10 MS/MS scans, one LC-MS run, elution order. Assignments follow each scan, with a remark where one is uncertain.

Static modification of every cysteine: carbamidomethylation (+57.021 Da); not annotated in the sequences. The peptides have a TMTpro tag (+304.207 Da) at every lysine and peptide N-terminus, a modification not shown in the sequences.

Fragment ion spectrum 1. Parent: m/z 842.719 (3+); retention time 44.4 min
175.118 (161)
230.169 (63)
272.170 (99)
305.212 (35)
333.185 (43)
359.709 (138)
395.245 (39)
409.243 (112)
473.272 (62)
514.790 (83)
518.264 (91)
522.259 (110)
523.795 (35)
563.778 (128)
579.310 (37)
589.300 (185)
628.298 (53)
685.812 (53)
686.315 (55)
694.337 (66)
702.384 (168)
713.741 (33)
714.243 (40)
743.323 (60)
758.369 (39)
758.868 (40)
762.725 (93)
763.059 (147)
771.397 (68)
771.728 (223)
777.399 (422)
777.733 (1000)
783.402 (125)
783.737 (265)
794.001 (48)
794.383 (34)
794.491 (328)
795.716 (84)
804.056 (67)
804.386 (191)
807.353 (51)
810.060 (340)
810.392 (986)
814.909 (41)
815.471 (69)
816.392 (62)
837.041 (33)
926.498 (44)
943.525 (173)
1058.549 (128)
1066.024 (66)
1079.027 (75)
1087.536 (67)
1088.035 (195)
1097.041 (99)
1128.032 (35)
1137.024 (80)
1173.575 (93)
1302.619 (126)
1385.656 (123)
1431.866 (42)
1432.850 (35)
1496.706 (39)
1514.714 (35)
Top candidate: SRTS(ph)VQT(ph)EDDQLIAGQSAR (likely) or SRT(ph)SVQT(ph)EDDQLIAGQSAR (unlikely) or S(ph)RTSVQT(ph)EDDQLIAGQSAR (unlikely)
The peaks do not settle the modification site.
Annotated peaks, taking the likeliest candidate: 810.060 (p-H3PO4^3+), 589.300 (y6), 943.525 (y9), 702.384 (y7), 175.118 (y1), 359.709 (b4-H3PO4^2+), 1058.549 (y10), 563.778 (b7-H3PO4^2+), 1302.619 (y12), 1385.656 (y13-H3PO4), 409.243 (b5-H3PO4^2+), 522.259 (b6^2+), 1173.575 (y11), 518.264 (y5), 815.471 (y8), 816.392 (b4), 473.272 (b6-H3PO4^2+), 743.323 (b10-H3PO4^2+), 686.315 (b9-H3PO4^2+ isotope), 628.298 (b8-H3PO4^2+), 685.812 (b9-H3PO4^2+), 807.353 (b11-H3PO4^2+), 926.498 (y9-NH3), 333.185 (y3), 305.212 (whole tag), 837.041 (p-NH3^3+)

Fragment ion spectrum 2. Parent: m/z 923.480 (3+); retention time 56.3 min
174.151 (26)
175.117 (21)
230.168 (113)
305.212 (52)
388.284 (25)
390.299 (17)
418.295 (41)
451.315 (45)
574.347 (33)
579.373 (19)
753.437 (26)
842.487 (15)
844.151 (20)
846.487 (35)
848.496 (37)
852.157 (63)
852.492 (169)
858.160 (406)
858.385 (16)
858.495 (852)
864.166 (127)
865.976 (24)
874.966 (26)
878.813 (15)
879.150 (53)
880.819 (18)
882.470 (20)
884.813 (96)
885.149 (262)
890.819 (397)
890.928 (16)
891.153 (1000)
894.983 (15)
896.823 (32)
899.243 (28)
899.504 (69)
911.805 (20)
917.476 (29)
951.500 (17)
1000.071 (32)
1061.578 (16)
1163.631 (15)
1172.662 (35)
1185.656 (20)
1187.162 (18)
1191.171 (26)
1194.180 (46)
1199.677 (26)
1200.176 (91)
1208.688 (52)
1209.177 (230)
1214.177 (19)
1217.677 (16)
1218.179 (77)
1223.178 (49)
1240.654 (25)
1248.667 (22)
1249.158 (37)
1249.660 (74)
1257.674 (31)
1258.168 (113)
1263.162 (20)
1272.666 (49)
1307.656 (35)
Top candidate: LSS(ph)LRASTSKS(ph)ESSQK (unlikely) or LS(ph)SLRASTSKS(ph)ESSQK (unlikely) or LSS(ph)LRASTS(ph)KSESSQK (unlikely) or LSS(ph)LRAS(ph)TSKSESSQK (unlikely)
The peaks do not settle the modification site.
Annotated peaks, taking the likeliest candidate: 891.153 (p-H3PO4^3+ isotope), 890.819 (p-H3PO4^3+), 305.212 (whole tag), 451.315 (y1), 418.295 (b1), 574.347 (b3-H3PO4), 1000.071 (y13-H3PO4^2+), 917.476 (p-H2O^3+), 753.437 (y4), 882.470 (y5), 579.373 (y2), 951.500 (y6-H3PO4), 390.299 (a1), 894.983 (b11-H3PO4^2+)

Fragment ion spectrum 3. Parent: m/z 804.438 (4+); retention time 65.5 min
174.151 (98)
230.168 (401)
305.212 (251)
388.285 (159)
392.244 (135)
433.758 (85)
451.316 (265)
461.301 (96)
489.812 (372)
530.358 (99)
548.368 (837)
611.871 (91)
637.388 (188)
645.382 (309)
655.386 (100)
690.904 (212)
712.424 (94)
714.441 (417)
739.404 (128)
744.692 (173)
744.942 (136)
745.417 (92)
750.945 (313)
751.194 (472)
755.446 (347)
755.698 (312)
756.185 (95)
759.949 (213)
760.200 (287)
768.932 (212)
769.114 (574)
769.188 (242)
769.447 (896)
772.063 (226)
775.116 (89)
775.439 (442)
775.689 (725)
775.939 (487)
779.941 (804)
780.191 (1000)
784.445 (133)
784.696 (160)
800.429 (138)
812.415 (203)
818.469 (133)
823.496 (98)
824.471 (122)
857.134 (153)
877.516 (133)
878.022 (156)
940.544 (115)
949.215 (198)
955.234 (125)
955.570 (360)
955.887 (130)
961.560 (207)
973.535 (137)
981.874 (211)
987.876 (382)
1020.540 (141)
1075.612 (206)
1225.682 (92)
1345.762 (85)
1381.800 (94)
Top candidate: SGPKPFSAPKPQTS(ph)PS(ph)PK (probable) or SGPKPFSAPKPQT(ph)SPS(ph)PK (unlikely)
The peaks do not settle the modification site.
Annotated peaks, taking the likeliest candidate: 780.191 (p-H3PO4^4+ isotope), 548.368 (y2), 779.941 (p-H3PO4^4+), 714.441 (y4-H3PO4), 489.812 (b4^2+), 451.316 (y1), 305.212 (whole tag), 690.904 (b8^2+), 812.415 (y4), 637.388 (b10^3+), 392.244 (b1), 655.386 (b7^2+), 530.358 (y2-H2O), 712.424 (b12^3+), 611.871 (b6^2+)

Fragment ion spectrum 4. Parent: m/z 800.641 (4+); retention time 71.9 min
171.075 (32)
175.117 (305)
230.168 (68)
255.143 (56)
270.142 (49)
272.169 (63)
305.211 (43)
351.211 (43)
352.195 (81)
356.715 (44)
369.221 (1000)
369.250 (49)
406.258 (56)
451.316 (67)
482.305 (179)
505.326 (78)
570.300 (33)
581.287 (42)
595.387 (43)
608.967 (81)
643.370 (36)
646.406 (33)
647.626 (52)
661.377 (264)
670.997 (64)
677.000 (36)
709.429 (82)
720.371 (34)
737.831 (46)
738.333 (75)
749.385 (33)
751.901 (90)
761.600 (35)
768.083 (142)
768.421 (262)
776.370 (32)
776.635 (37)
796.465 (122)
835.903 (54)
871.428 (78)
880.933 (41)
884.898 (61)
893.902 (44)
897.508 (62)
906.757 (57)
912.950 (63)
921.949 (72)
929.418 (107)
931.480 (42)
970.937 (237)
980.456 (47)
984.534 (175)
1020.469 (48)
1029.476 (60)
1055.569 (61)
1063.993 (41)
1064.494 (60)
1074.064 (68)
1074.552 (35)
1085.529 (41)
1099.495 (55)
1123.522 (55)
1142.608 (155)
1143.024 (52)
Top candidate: TVSS(ph)PPTS(ph)PRPGSAATVSASTSNIIPPR (likely) or TVS(ph)SPPTS(ph)PRPGSAATVSASTSNIIPPR (unlikely) or TVSS(ph)PPT(ph)SPRPGSAATVSASTSNIIPPR (unlikely)
The peaks do not settle the modification site.
Annotated peaks, taking the likeliest candidate: 369.221 (y3), 175.117 (y1), 661.377 (b4-H3PO4), 970.937 (b16-H2O^2+), 482.305 (y4), 984.534 (y9), 1142.608 (y11), 796.465 (y7), 929.418 (b15^2+), 709.429 (y6), 352.195 (y3-NH3), 505.326 (b2), 738.333 (b10^2+ isotope), 272.169 (y2), 897.508 (y8), 1055.569 (y10), 884.898 (b14-H2O^2+), 1029.476 (b17^2+), 1064.494 (b18-H2O^2+ isotope), 406.258 (b1), 255.143 (y2-NH3), 1123.522 (b8-H3PO4), 1099.495 (b19-H2O^2+), 1143.024 (b20-H2O^2+), 1020.469 (b17-H2O^2+), 737.831 (b10^2+), 893.902 (b14^2+), 595.387 (y5), 351.211 (y3-H2O), 305.211 (whole tag), 1063.993 (b18-H2O^2+)

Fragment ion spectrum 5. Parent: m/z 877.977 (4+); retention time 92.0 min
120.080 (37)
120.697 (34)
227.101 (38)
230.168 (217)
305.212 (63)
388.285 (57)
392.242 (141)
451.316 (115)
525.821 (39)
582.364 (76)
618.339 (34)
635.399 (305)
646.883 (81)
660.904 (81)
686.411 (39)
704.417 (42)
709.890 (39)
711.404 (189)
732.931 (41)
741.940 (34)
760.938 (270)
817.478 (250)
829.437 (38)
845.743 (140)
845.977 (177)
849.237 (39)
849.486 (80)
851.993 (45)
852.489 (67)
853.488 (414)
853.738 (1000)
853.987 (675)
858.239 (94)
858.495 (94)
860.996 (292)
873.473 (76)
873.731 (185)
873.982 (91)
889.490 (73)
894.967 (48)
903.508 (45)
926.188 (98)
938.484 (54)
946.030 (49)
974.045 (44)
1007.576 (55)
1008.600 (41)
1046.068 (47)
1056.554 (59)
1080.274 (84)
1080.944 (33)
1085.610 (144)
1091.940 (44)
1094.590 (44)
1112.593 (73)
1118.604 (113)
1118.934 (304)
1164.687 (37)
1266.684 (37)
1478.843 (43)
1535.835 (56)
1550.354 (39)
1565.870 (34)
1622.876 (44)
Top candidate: SPEKIEEVLSPEGSPSKS(ph)PSK (probable)
Annotated peaks: 853.738 (p-H3PO4^4+ isotope), 853.987 (p-H3PO4^4+ 2nd isotope), 853.488 (p-H3PO4^4+), 635.399 (y3), 860.996 (b10^2+), 760.938 (b8^2+), 817.478 (b9^2+), 711.404 (b7^2+), 873.731 (p-NH3^4+), 845.977 (y11-H3PO4^2+), 392.242 (b1), 451.316 (y1), 873.982 (p-NH3^4+ isotope), 646.883 (b6^2+), 660.904 (y7-H3PO4^2+), 582.364 (b5^2+), 873.473 (p-H2O^4+), 889.490 (y12-H3PO4^2+), 852.489 (b10-NH3^2+), 305.212 (whole tag), 938.484 (y12^2+), 946.030 (y13-H3PO4^2+), 894.967 (y11^2+), 1046.068 (b14^2+), 851.993 (b10-H2O^2+), 974.045 (b12^2+), 1094.590 (b15^2+), 704.417 (y4-H3PO4), 732.931 (y9-H3PO4^2+), 709.890 (y7^2+), 525.821 (b4^2+), 227.101 (internal PE), 618.339 (b3)

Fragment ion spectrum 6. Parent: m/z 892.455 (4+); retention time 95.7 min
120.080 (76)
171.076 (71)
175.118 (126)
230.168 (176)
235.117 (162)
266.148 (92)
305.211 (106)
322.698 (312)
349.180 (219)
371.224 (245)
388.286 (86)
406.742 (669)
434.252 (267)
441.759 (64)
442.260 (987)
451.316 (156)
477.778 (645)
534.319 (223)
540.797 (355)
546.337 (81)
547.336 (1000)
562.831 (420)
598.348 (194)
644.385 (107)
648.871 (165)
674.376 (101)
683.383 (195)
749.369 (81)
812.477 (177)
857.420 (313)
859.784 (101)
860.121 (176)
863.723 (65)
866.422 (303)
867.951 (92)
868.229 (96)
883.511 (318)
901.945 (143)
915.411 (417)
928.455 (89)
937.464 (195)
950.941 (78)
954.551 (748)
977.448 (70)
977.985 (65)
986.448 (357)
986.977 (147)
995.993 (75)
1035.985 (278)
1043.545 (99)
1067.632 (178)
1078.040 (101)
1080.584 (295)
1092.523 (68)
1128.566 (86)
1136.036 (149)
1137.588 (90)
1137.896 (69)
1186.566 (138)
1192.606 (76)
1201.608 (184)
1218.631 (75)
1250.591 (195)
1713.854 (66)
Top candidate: ELPPAAAIGATSLVAAPHSSSSS(ph)PSKDSSR (possible) or ELPPAAAIGATSLVAAPHS(ph)SSSSPSKDSSR (unlikely) or ELPPAAAIGATSLVAAPHSS(ph)SSSPSKDSSR (unlikely) or ELPPAAAIGATSLVAAPHSSS(ph)SSPSKDSSR (unlikely)
The peaks do not settle the modification site.
Annotated peaks, taking the likeliest candidate: 547.336 (b2), 954.551 (b7), 915.411 (y14^2+), 986.448 (y16^2+), 540.797 (y7^2+), 883.511 (b6), 866.422 (y14-H3PO4^2+), 1080.584 (y7), 1035.985 (y17^2+), 434.252 (b1), 371.224 (internal SLVA), 349.180 (y3), 937.464 (y16-H3PO4^2+), 1250.591 (y22^2+), 1201.608 (y22-H3PO4^2+), 1067.632 (b8), 812.477 (b5), 235.117 (internal PH), 1136.036 (y19^2+), 901.945 (y15-H3PO4^2+), 1186.566 (y20^2+), 175.118 (y1), 644.385 (b3), 305.211 (whole tag), 1043.545 (y18-H3PO4^2+), 266.148 (internal PPA), 867.951 (p-H3PO4^4+), 1137.588 (y20-H3PO4^2+), 749.369 (y12-H3PO4^2+), 950.941 (y15^2+), 977.448 (y16-H2O^2+), 1092.523 (y18^2+)

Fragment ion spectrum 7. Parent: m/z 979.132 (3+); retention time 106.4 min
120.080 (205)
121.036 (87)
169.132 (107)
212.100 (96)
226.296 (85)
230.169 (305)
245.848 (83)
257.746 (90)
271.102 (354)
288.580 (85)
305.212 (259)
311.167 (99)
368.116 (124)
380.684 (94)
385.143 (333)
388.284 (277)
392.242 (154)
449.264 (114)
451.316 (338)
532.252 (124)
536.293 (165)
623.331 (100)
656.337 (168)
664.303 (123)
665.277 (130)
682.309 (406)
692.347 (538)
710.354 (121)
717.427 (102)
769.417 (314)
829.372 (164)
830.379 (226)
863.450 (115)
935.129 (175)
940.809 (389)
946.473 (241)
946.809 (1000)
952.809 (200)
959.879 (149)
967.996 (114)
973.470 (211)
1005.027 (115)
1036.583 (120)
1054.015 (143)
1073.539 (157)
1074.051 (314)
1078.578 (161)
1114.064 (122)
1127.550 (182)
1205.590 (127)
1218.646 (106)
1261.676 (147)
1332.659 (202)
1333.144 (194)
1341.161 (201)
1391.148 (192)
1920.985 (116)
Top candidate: SGSSS(ph)PDSEITELKFPSINHD (likely) or SGSSSPDS(ph)EITELKFPSINHD (unlikely)
The peaks do not settle the modification site.
Annotated peaks, taking the likeliest candidate: 692.347 (b5-H3PO4), 682.309 (y6), 271.102 (y2), 385.143 (y3), 305.212 (whole tag), 946.473 (p-H3PO4^3+), 973.470 (p-NH3^3+), 120.080 (F immonium), 1333.144 (b19^2+), 1127.550 (b15^2+), 536.293 (b3), 829.372 (y7), 1073.539 (y16^2+), 392.242 (b1), 1261.676 (y8), 1054.015 (b14^2+), 665.277 (y6-NH3), 368.116 (y3-NH3), 664.303 (y6-H2O), 1005.027 (b14-H3PO4^2+), 449.264 (b2), 623.331 (b4)

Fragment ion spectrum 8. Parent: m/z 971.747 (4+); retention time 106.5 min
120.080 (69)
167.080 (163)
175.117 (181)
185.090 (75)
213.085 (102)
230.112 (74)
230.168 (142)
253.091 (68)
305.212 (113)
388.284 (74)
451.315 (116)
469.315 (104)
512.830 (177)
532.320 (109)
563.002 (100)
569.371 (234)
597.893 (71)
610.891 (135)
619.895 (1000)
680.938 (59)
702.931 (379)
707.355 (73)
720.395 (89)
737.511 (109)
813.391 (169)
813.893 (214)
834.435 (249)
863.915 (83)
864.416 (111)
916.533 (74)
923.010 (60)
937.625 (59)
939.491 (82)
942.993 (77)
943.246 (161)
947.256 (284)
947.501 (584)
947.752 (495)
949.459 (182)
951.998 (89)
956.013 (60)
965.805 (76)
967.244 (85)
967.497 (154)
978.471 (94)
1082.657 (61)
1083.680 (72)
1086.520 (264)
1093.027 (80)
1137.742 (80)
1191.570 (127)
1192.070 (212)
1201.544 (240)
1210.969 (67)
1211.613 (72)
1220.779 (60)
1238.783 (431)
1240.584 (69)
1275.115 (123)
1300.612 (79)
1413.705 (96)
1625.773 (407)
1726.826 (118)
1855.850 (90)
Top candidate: KTVSLTPS(ph)PTTQVETPDLVDHDNTSPLFR (confident)
Annotated peaks: 619.895 (b6^2+), 947.501 (p-H3PO4^4+ isotope), 947.752 (p-H3PO4^4+ 2nd isotope), 1238.783 (b6), 1625.773 (y14), 702.931 (b8-H3PO4^2+), 947.256 (p-H3PO4^4+), 1086.520 (y9), 834.435 (y7), 1201.544 (y10), 569.371 (b5^2+), 813.893 (y14^2+ isotope), 1192.070 (y21^2+ isotope), 949.459 (y8), 175.117 (y1), 512.830 (b4^2+), 813.391 (y14^2+), 167.080 (internal SP-H2O), 967.497 (p-NH3^4+), 610.891 (b6-H2O^2+), 1191.570 (y21^2+), 1726.826 (y15), 305.212 (whole tag), 864.416 (y15^2+ isotope), 737.511 (b1), 532.320 (y4), 469.315 (b3^2+), 213.085 (internal PD), 1413.705 (y12), 1855.850 (y16), 720.395 (y6), 967.244 (p-H2O^4+), 863.915 (y15^2+), 1137.742 (b5), 1300.612 (y11), 185.090 (internal SP), 916.533 (b12-H3PO4^2+), 230.112 (internal TQ), 707.355 (y12^2+), 120.080 (F immonium), 253.091 (internal DH), 1220.779 (b6-H2O), 937.625 (b3)

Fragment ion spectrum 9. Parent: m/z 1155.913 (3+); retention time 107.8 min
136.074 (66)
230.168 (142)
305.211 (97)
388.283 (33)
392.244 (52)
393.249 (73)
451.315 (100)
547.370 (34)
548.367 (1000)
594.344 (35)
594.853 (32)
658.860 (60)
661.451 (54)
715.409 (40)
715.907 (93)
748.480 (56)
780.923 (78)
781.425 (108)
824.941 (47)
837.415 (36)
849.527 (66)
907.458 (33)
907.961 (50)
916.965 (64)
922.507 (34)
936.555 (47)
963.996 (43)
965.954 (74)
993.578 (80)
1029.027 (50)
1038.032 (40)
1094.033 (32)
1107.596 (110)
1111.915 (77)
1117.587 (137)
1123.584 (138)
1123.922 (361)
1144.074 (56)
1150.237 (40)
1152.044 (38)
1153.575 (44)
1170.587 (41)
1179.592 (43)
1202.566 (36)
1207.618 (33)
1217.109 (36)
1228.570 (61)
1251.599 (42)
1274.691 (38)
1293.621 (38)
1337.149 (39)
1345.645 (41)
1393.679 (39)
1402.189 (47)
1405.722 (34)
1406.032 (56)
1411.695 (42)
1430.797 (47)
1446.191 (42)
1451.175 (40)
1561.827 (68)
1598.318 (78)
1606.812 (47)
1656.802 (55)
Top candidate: SFSKEELMSSDLEET(ph)AGSTSIPK (unlikely) or SFSKEELMSS(ph)DLEETAGSTSIPK (unlikely) or SFSKEELMS(ph)SDLEETAGSTSIPK (unlikely)
The peaks do not settle the modification site.
Annotated peaks, taking the likeliest candidate: 548.367 (y2), 781.425 (b8^2+ isotope), 451.315 (y1), 305.211 (whole tag), 993.578 (y7), 780.923 (b8^2+), 849.527 (y5), 1228.570 (b16-NH3^2+), 658.860 (b6^2+), 748.480 (y4), 661.451 (y3), 392.244 (b1), 936.555 (y6), 1411.695 (y20-H2O^2+), 715.409 (b7^2+), 1451.175 (b21-NH3^2+), 1150.237 (p-NH3^3+), 594.344 (b5^2+), 1405.722 (y11-H3PO4)

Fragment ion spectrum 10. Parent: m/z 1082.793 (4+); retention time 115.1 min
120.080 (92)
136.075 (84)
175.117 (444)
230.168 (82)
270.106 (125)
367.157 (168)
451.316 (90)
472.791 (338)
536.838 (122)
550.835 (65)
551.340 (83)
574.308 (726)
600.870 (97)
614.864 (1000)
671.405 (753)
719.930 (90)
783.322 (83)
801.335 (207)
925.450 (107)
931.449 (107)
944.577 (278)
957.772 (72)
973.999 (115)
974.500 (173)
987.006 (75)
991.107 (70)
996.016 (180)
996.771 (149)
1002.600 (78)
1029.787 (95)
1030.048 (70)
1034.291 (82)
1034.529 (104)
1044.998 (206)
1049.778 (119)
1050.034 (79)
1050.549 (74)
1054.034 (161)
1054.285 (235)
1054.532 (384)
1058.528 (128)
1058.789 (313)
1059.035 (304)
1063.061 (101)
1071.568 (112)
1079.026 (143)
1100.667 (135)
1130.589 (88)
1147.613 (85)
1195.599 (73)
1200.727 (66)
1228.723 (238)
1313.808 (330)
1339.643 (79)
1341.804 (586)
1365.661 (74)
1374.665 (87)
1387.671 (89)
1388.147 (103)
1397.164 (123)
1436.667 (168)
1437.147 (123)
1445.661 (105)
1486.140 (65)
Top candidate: RVVLGDGVQLPPGDYSTT(ph)PGGTLFSTT(ph)PGGTRIIYDR (possible) or RVVLGDGVQLPPGDYSTT(ph)PGGTLFS(ph)TTPGGTRIIYDR (unlikely) or RVVLGDGVQLPPGDYSTT(ph)PGGT(ph)LFSTTPGGTRIIYDR (unlikely)
The peaks do not settle the modification site.
Annotated peaks, taking the likeliest candidate: 614.864 (b9^2+), 671.405 (b10^2+), 574.308 (y10^2+), 1341.804 (b10), 175.117 (y1), 472.791 (b6^2+), 1313.808 (a10), 944.577 (b6), 1228.723 (b9), 1044.998 (y19^2+), 996.016 (y19-H3PO4^2+), 367.157 (internal PPGD), 1100.667 (b8), 270.106 (internal PGD), 1071.568 (b18-H3PO4^2+), 120.080 (F immonium), 719.930 (b11^2+), 1130.589 (y10-NH3), 1147.613 (y10), 136.075 (Y immonium), 551.340 (b8^2+ isotope), 1050.549 (y9), 1030.048 (b17^2+), 1200.727 (a9), 550.835 (b8^2+)

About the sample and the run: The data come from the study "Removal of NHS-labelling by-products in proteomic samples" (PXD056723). Organisms in this study: Homo sapiens and Bos taurus. The peptides result from digestion with trypsin. Peptides were fragmented with HCD and the spectra were recorded on Orbitrap Ascend.